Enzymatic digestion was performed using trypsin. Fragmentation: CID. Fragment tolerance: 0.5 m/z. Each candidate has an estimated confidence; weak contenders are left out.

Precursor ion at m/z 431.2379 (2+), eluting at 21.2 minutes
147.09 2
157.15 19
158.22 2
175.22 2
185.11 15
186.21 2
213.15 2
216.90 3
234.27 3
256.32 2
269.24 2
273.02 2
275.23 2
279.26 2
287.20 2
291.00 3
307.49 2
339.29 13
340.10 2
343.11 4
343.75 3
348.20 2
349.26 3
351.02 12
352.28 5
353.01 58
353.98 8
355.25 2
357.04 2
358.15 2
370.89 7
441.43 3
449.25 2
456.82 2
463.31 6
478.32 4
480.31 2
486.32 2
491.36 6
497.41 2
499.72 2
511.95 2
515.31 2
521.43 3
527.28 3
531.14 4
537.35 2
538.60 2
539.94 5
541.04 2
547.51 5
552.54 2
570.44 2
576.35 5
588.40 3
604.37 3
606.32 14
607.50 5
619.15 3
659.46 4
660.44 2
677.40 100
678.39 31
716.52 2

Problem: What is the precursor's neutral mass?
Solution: Neutral mass = 2 × (m/z − 1.00728) = 860.461 Da.

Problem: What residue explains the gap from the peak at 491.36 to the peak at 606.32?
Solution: The two peaks differ by 114.96; this matches aspartate (D), residue mass 115.03.

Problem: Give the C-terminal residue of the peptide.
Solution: K, that is, lysine.

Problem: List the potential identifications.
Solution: AIADDTKK
Estimated confidence: almost certain, 99%

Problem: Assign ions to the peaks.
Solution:
| m/z | ion |
|---|---|
| 491.36 | y4 |
| 606.32 | y5 |
| 677.40 | y6 |
| 339.29 | y6^2 |
| 185.11 | b2 |
| 588.40 | y5-18 |
| 157.15 | a2 |
| 607.50 | y5 iso1 |
| 678.39 | y6 iso1 |